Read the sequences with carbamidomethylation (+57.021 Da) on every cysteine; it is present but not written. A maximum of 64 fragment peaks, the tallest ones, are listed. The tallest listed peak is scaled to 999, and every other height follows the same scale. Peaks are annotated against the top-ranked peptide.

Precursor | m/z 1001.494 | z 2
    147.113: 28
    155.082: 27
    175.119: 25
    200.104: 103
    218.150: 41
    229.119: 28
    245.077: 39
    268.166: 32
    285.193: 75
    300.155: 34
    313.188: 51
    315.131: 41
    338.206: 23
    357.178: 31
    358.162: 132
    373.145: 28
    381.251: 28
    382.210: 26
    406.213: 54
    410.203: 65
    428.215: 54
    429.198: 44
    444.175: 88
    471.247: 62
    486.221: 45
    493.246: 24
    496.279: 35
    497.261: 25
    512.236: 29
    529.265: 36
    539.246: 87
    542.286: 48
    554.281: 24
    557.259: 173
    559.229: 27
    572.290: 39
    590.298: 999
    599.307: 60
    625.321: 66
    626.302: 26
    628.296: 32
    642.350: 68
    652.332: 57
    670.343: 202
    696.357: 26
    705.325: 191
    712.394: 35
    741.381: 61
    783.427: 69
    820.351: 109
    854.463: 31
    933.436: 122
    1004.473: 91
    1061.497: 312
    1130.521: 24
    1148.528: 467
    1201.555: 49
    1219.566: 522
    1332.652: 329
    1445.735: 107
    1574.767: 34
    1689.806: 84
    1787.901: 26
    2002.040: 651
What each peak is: y6 = 590.298 | y13 = 1219.566 | y12 = 1148.528 | y14 = 1332.652 | y11 = 1061.497 | b7 = 670.343 | y7 = 705.325 | b6 = 557.259 | int(IDE) = 358.162 | y9 = 933.436 | y8 = 820.351 | y15 = 1445.735 | b3 = 200.104 | y10 = 1004.473 | b6-H2O = 539.246 | y17 = 1689.806 | a4 = 285.193 | b8 = 783.427 | a7 = 642.350 | b5-H2O = 410.203 | int(IDEL) = 471.247 | b7-H2O = 652.332 | y4 = 406.213 | b5 = 428.215 | b4 = 313.188 | y13-H2O = 1201.555 | int(AIDE) = 429.198 | y2 = 218.150 | int(DE) = 245.077 | y6-H2O = 572.290 | a6 = 529.265 | int(AID) = 300.155 | y16 = 1574.767 | int(GAID) = 357.178 | b9 = 854.463 | y1 = 147.113 | int(ID) = 229.119 | y5 = 493.246 | y12-H2O = 1130.521
Match: AGAIDELLASGALDDPSGMAK
How sure: 99%
Modified residues: none; Theoretical neutral mass: 2000.9725 Da; Intensity explained: 77%; Bonds covered: 17 of 20; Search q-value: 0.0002; From protein: PspA/IM30 family protein (SRIMR7_30185, A0ABY3ZD84); Location: 181-201; Taxon: Streptomyces rimosus; Order not shown by the fragments: A1-A3, G18-M19

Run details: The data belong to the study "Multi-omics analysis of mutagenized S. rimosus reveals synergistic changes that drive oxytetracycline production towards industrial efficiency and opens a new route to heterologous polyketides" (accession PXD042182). Origin (species): Streptomyces rimosus subsp. rimosus. Experimental condition: material: cells. Enzymatic digestion was performed using trypsin. MS instrument: Q Exactive HF. Processing: isotope clusters collapsed and converted to charge 1; other peaks left as measured.